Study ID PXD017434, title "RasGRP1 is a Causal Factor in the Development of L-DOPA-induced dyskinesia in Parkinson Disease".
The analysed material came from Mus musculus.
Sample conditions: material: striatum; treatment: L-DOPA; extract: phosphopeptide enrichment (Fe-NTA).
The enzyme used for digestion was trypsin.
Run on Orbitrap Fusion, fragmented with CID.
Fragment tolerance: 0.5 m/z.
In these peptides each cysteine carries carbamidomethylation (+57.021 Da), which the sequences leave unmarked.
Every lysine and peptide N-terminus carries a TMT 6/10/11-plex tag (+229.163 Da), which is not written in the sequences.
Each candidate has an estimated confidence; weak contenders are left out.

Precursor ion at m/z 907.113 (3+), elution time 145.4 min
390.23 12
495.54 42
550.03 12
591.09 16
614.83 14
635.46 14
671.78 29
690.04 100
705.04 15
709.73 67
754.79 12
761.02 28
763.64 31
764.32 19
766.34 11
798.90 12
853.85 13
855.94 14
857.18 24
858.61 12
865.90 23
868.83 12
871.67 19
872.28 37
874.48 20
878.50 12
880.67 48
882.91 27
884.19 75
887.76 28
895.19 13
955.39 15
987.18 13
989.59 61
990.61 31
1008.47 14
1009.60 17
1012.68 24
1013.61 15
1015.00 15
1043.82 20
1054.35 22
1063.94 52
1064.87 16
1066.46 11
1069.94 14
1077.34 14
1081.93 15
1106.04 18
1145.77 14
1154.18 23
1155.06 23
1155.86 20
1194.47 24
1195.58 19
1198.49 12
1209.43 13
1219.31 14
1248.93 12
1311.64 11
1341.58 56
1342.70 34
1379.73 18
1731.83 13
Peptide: TVS(ph)VPSEGQFPEYPQEGTTK
Estimated probability: 75%
Close rivals: TVSVPS(ph)EGQFPEYPQEGTTK 20%; T(ph)VSVPSEGQFPEYPQEGTTK 5%
Source protein: RAS protein activator like 2 (Rasal2, E9PW37)
Position in protein: 131-150
Organism: Mus musculus
Peak identities for the leading candidate:
y4: 635.46
y5: 764.32
y7: 989.59
y7++: 495.54
y10++: 690.04
y11++: 763.64
y13++: 855.94
y16++: 1012.68
y18++: 1145.77
b6: 880.67
b7: 1009.60
b8: 1066.46
b9: 1194.47
b10: 1341.58
b10++: 671.78
b13-H2O++: 857.18
b13++ or b14-H3PO4++: 865.90
y7 isotope: 990.61
b9 isotope: 1195.58
b10 isotope: 1342.70